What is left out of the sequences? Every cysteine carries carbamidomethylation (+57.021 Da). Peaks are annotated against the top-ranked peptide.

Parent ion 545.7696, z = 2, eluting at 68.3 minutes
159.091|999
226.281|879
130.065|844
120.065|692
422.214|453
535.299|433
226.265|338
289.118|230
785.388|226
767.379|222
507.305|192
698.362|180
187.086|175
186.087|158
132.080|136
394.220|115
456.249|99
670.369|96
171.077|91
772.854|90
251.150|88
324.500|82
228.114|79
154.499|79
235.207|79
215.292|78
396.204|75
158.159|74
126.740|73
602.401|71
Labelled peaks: 120.065 = y1, 186.087 = b2, 422.214 = b4, 535.299 = b5, 698.362 = b6, 785.388 = b7, 767.379 = b7-H2O, 394.220 = a4, 507.305 = a5, 670.369 = a6, 251.150 = int(HI), 159.091 = imm. W
Ranked matches:
1) GQVHIYSWT - very strong, 99%
Modifications: none
Calculated mass: 1089.5243 Da
Precursor error: +0.3 ppm
Intensity explained: 52%
Bonds covered: 6 of 8
Protein: Uncharacterized protein (CHLRE_12g510150v5, A0A2K3D2L8)
Residues: 483-491
Measured neutral mass: 1089.525 Da

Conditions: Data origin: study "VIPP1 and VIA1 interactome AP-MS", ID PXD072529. Species in the dataset: Synechocystis sp. PCC 6803 and Chlamydomonas reinhardtii. Enzyme used for proteolysis: trypsin. The method of fragmentation was HCD.